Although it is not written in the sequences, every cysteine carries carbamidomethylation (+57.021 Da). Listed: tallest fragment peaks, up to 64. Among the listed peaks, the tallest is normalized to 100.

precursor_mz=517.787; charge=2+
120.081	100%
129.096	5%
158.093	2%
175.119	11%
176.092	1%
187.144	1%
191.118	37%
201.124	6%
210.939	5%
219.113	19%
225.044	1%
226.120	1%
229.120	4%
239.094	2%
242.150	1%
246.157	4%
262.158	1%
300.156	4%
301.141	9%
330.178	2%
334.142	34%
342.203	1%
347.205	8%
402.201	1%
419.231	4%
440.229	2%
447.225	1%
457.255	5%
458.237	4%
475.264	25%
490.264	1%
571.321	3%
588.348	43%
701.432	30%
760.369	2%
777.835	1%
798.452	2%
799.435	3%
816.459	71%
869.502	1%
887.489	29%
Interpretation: FADLLQTAR
Est. probability: 99%
Alternative assignments: -
PTMs: none
Elemental formula: C46H75N13O14
Calculated mass: 1033.5556 Da
Explained intensity: 93%
Cleavages seen: 8 of 8
Protein's organism: Brucella abortus
Residues whose order the peaks leave open: none
Interpreted peaks: immonium F at 120.08; y1-NH3 at 158.09; y1 at 175.12; a2 at 191.12; internal DL-CO at 201.12; b2 at 219.11; internal DL at 229.12; internal LQ at 242.15; y2 at 246.16; internal ADL at 300.16; y3-NH3 at 330.18; b3 at 334.14; internal DLL at 342.20; y3 at 347.21; a4 at 419.23; b4 at 447.23; y4-H2O at 457.26; y4-NH3 at 458.24; y4 at 475.26; y5-NH3 at 571.32; y5 at 588.35; y6 at 701.43; y7-H2O at 798.45; y7-NH3 at 799.44; y7 at 816.46; y8 at 887.49

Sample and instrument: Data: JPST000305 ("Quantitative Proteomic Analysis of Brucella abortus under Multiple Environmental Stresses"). Derived from Brucella abortus. Conditions of this sample: strain: 104-M; material: cells. The digest was prepared with trypsin. Recorded on Q Exactive.